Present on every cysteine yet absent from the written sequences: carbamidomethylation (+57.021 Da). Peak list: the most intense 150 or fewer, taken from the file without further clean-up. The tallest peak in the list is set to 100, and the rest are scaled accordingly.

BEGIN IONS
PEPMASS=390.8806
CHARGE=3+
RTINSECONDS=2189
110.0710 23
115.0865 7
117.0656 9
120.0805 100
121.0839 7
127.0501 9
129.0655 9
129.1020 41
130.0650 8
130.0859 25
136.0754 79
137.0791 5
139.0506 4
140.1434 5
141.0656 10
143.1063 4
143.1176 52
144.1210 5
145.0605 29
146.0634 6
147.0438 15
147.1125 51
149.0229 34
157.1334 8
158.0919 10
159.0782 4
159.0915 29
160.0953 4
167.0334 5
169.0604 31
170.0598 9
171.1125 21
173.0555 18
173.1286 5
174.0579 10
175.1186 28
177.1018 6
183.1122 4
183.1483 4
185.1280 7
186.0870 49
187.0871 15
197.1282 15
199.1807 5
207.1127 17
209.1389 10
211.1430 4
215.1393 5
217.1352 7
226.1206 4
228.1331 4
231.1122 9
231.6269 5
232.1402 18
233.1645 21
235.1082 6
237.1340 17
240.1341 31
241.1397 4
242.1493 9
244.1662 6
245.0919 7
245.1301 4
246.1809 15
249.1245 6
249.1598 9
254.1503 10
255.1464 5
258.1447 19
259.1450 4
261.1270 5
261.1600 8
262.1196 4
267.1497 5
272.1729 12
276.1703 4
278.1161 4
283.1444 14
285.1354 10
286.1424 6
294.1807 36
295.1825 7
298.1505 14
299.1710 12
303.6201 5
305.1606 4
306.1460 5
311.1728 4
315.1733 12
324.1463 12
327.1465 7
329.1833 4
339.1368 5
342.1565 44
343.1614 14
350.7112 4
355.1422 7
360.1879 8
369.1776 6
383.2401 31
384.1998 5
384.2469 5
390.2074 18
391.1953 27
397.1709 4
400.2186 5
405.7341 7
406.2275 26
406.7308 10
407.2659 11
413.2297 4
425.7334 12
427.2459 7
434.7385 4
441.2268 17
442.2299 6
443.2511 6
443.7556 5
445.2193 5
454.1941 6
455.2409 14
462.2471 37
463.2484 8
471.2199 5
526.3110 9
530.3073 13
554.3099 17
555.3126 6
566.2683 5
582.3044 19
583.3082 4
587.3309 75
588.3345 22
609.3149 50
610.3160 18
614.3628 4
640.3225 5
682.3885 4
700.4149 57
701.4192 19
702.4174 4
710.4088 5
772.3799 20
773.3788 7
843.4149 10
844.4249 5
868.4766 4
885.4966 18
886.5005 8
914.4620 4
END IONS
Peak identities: [(147.11, "y1"), (246.18, "y2"), (383.24, "y3"), (530.31, "y4"), (587.33, "y5"), (700.41, "y6"), (350.71, "y6++"), (885.50, "y8"), (443.25, "y8++"), (173.06, "b2"), (286.14, "b3"), (471.22, "b5"), (129.10, "y1-H2O"), (130.09, "y1-NH3"), (406.23, "y7-NH3++"), (434.74, "y8-NH3++"), (454.19, "b5-NH3"), (145.06, "a2"), (258.14, "a3"), (228.13, "int(GLG)"), (299.17, "int(LGQ)"), (342.16, "int(GFH)"), (441.23, "int(GFHV)"), (455.24, "int(LGFH)"), (110.07, "imm H"), (120.08, "imm F"), (121.08, "imm F isotope"), (146.06, "a2 isotope"), (343.16, "int(GFH) isotope"), (384.25, "y3 isotope"), (406.73, "y7-NH3++ isotope"), (442.23, "int(GFHV) isotope"), (443.76, "y8++ isotope"), (588.33, "y5 isotope"), (701.42, "y6 isotope"), (702.42, "y6 2nd isotope"), (886.50, "y8 isotope")]
Match: N[Deamidated]GLGQLGFHVK
Match probability: 0.98
Modifications: deamidation on N1; Elemental formula: C53H83N15O15; Calculated mass: 1169.6193 Da; Precursor error: +0.6 ppm; Intensity explained: 38%; Bonds covered: 8 of 10; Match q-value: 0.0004; Source protein: Signal-induced proliferation-associated 1-like protein 3 (SIPA1L3, O60292); Location: 972-982; Species: Homo sapiens; Observed mass: 1169.620 Da; Order taken from the database: N1-G2, G4-Q5

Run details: Organism of origin: Homo sapiens. Sample conditions: strain: HEK-293T; material: cells; genotype: Flag-CDK4 overexpression; treatment: anti-Flag immunoprecipitation; time: 48 h after transfection; extract: Flag M2-agarose pull-down, SDS-PAGE. The protease used was trypsin. Instrument: Orbitrap Fusion Lumos; fragmentation: HCD.